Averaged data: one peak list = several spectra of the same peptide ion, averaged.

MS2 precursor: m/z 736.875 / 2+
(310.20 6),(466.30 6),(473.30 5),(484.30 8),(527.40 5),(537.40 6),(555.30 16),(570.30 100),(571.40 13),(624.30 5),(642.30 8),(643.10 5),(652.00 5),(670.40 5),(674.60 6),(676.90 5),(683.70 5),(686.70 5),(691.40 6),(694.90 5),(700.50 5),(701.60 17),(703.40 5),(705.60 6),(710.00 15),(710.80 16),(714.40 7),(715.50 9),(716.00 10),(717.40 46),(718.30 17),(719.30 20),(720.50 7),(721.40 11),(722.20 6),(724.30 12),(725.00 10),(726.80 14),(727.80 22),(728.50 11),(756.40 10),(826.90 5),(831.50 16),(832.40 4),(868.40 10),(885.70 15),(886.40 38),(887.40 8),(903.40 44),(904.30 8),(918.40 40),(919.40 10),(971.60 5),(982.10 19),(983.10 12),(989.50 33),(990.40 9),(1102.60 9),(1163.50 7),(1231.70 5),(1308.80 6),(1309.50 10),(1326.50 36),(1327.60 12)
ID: GLAELASNFPYYK
Confidence: 99%
PTMs: none
Elemental formula: C70H101N15O20
Intensity explained: 65%
Cleavages seen: 11 of 12
From protein: Translin-1 (tsn1, Q9P7V3)
Position in protein: 67-79
Ions assigned: 310.20 -> y2, 466.30 -> b5-H2O, 473.30 -> y3, 484.30 -> b5, 527.40 -> a6, 537.40 -> b6-H2O, 555.30 -> b6, 570.30 -> y4, 571.40 -> y4 iso1, 624.30 -> b7-H2O, 642.30 -> b7, 652.00 -> y11^2, 717.40 -> y5, 718.30 -> y5 iso1, 727.80 -> prec-H2O^2, 756.40 -> b8, 831.50 -> y6, 832.40 -> y6 iso1, 886.40 -> b9-NH3, 887.40 -> b9-NH3 iso1, 903.40 -> b9, 904.30 -> b9 iso1, 918.40 -> y7, 919.40 -> y7 iso1, 971.60 -> y8-H2O, 989.50 -> y8, 990.40 -> y8 iso1, 1102.60 -> y9, 1163.50 -> b11, 1231.70 -> y10, 1326.50 -> b12, 1327.60 -> b12 iso1

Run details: Taxon: Schizosaccharomyces pombe. Fragmented by CID. Fragment m/z values are accurate only to about 0.5.